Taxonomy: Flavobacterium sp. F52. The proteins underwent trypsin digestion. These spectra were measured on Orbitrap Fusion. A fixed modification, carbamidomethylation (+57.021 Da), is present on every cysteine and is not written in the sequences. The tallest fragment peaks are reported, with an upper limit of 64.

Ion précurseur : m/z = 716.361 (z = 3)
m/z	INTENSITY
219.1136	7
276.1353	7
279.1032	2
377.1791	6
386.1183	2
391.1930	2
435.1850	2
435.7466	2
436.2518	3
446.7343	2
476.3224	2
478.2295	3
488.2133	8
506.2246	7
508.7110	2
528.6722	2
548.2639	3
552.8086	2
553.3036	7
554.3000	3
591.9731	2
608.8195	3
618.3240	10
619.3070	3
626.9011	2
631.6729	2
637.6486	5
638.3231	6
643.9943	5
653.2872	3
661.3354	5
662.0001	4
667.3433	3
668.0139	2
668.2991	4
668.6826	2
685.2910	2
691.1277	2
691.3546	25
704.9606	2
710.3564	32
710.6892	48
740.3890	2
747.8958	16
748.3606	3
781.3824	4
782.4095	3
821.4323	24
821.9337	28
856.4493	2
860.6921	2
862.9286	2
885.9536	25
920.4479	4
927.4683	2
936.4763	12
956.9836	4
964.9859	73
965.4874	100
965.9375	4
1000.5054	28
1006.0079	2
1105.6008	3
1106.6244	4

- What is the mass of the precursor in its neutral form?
  Multiplying (m/z − 1.00728) by 3 gives a neutral mass of 2146.061 Da.

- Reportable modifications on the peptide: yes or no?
  None.

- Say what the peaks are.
  668.2991 y5, 781.3824 y6, 391.1930 y6++, 1105.6008 y9, 553.3036 y9++, 691.3546 y11++, 747.8958 y12++, 821.4323 y13++, 885.9536 y14++, 936.4763 y15++, 964.9859 y16++, 1000.5054 y17++, 667.3433 y17+++, 219.1136 b2, 276.1353 b3, 377.1791 b4, 506.2246 b5, 653.2872 b6, 740.3890 b13++, 446.7343 y7-NH3++, 608.8195 y10-H2O++, 927.4683 y15-H2O++, 488.2133 b5-H2O, 748.3606 b7-H2O, 478.2295 a5, 710.3564 prec-H2O+++, 710.6892 prec-NH3+++, 435.1850 internal GTEF, 821.9337 y13++ iso1, 965.4874 y16++ iso1

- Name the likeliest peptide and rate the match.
  FAGTEFLFEPVKLENYSR
Confidence: 0.99
Close rivals: -